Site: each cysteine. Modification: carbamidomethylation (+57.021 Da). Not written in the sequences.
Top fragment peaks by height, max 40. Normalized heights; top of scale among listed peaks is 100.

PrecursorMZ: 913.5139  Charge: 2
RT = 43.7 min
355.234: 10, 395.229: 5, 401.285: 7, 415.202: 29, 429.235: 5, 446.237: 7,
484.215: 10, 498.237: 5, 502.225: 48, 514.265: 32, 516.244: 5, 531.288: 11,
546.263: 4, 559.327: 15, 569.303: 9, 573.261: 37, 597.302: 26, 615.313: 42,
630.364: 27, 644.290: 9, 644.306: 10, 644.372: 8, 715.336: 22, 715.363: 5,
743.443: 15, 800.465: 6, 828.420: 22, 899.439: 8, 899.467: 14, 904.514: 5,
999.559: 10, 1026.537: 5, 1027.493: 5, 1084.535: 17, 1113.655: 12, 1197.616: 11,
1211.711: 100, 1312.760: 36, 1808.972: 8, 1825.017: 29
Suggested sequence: IDWVTPGGGVQTTLLIR (strong, 90%)
Modified residues: none
Calculated mass: 1825.0098 Da
Precursor error: +1.9 ppm
Intensity explained: 40%
Bond coverage: 4 of 16
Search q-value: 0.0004
Protein: Lipoprotein (CCNA_01373, A0A0H3C750)
Protein positions: 248-264
Species: Caulobacter vibrioides
Explained peaks: 401.285 [y3], 415.202 [b3], 514.265 [b4], 597.302 [b5-H2O], 615.313 [b5], 904.514 [precursor-H2O(2+)], 1211.711 [y12], 1312.760 [y13]
Another precursor seems to contribute: VAFQLALGQALAAAPDDR [z=2] - 446.237 [b4], 502.225 [y4], 559.327 [b5], 573.261 [y5], 630.364 [b6], 715.336 [y7], 743.443 [b7], 800.465 [b8], 828.420 [y8], 999.559 [b10], 1084.535 [y11], 1197.616 [y12]

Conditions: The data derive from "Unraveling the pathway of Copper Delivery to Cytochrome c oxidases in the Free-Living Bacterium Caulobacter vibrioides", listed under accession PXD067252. The sample analysed here came from Caulobacter vibrioides NA1000. Experimental condition: strain: NA1000; material: whole cells. Digestion enzyme: trypsin. Note that the instrument was timsTOF Pro.